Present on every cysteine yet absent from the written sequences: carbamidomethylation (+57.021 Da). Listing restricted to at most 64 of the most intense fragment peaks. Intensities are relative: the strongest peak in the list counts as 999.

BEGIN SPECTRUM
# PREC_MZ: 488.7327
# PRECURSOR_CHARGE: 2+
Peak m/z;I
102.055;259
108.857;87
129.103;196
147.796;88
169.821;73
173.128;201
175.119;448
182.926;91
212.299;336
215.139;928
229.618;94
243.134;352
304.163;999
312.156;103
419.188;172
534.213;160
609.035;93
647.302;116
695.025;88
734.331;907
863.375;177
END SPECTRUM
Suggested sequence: IESIDDER 99%
Protein match: Aspartokinase (lysC, Q0KCA5)
Position in protein: 113-120
Taxon: Cupriavidus necator
Measured neutral mass: 975.451 Da
Assigned peaks: 304.163 (y2); 215.139 (a2); 734.331 (y6); 175.119 (y1); 243.134 (b2); 102.055 (imm(E)); 863.375 (y7); 419.188 (y3); 534.213 (y4); 647.302 (y5); 312.156 (b3-H2O)

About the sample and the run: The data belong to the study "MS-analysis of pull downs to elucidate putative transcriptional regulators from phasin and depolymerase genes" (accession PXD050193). The sample under study is from Cupriavidus necator H16. Sample details: strain: Re2058/pCB113 (derived from H16); material: promoter pull-down eluate from crude protein extract; medium: mineral salts medium with canola oil and urea; treatment: promoter DNA pull-down. The proteins were cleaved with trypsin. Instrument = Q Exactive HF. Fragment m/z values are singly charged equivalents where a charge could be assigned, and as recorded otherwise.